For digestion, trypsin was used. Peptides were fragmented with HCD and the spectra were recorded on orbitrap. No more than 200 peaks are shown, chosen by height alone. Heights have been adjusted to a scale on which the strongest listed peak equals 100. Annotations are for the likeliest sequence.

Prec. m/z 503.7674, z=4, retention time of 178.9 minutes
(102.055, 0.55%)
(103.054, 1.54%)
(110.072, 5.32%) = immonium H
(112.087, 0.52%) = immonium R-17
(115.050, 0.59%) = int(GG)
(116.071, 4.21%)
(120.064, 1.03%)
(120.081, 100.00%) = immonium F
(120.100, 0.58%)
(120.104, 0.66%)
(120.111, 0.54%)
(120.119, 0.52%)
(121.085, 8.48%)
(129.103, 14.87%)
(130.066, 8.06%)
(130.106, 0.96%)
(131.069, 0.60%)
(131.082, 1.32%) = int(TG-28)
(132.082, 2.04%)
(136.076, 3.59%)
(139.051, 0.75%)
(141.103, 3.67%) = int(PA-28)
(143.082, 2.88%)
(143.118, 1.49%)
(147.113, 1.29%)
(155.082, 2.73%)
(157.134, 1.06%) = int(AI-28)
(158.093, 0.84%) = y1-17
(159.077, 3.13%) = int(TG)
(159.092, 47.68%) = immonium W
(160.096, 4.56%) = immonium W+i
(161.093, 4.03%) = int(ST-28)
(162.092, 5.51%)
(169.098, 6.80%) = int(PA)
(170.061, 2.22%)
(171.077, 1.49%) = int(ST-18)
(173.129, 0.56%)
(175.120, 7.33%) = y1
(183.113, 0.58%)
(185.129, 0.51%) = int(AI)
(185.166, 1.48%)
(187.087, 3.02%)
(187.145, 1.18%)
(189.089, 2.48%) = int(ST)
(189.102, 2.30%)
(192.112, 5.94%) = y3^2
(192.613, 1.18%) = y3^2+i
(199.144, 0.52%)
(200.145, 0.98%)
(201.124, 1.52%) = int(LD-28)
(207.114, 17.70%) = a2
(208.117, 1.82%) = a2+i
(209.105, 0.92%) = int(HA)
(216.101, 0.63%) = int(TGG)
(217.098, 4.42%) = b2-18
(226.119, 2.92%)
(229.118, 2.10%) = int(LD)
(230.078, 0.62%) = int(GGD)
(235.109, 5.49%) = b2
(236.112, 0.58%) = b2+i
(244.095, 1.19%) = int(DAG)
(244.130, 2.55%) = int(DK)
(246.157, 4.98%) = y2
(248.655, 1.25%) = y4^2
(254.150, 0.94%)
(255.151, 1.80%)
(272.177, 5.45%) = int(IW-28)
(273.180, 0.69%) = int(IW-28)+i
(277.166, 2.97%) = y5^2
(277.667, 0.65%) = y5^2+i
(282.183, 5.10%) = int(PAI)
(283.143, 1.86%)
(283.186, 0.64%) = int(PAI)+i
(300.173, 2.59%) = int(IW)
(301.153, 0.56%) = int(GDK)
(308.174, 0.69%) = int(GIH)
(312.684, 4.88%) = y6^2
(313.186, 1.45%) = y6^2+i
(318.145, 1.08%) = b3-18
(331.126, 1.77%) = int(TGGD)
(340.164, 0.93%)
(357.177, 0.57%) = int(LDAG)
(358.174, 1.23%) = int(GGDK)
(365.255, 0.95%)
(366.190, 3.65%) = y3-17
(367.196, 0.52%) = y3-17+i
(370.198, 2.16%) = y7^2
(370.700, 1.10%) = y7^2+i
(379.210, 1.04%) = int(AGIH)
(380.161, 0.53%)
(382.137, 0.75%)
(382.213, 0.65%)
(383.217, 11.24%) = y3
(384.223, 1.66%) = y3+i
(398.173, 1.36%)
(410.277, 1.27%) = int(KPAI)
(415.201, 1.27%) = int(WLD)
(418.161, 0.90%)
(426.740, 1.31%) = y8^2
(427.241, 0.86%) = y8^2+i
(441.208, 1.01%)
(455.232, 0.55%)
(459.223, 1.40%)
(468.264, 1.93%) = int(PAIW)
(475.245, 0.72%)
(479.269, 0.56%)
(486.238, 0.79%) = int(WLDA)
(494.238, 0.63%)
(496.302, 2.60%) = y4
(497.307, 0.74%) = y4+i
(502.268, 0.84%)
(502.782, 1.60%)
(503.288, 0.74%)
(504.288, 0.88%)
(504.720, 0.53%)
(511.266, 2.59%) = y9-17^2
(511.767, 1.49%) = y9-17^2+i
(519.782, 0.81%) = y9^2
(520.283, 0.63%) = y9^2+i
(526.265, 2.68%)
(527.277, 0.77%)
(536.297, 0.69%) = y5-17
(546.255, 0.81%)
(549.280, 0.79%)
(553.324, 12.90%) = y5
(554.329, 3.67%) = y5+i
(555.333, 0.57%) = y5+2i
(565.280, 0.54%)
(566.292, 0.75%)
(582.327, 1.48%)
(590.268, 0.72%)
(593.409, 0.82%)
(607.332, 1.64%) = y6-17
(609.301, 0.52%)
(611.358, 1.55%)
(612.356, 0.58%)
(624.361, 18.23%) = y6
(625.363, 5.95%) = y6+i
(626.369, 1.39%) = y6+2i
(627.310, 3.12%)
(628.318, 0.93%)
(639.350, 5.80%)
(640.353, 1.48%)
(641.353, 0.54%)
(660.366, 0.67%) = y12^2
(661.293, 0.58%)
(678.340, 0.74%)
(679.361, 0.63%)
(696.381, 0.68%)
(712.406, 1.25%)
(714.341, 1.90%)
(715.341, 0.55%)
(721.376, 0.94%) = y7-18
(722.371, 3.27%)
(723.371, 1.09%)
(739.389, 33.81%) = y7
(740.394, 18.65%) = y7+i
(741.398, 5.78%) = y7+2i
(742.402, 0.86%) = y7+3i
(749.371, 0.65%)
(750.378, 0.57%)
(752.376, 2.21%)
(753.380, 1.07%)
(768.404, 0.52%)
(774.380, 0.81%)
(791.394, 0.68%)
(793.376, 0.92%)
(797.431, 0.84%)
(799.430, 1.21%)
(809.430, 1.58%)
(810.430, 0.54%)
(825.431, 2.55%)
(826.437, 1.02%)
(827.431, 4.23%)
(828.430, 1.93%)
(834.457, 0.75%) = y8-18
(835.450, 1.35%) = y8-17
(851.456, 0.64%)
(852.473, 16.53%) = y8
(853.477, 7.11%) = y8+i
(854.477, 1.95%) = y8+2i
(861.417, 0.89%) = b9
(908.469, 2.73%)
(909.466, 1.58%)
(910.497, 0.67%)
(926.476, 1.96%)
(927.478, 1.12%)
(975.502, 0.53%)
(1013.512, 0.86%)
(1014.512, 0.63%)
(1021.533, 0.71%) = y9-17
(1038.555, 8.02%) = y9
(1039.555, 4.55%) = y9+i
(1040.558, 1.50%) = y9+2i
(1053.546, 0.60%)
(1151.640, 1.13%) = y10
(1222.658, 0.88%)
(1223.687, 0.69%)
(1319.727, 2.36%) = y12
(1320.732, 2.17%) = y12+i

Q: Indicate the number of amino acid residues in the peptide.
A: 19 amino acid residues.

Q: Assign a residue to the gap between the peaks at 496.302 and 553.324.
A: A gap of 57.022 fits glycine (G), residue mass 57.021.

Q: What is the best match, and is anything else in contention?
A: FSTGGDKPAIWLDAGIHAR
Estimated probability: 0.99
Runners-up: none found

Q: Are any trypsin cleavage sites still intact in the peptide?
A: No site was missed.

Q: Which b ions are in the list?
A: b2 and b9.

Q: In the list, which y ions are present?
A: y1, y2, y3, y4, y5, y6, y7, y8, y9, y10 and y12.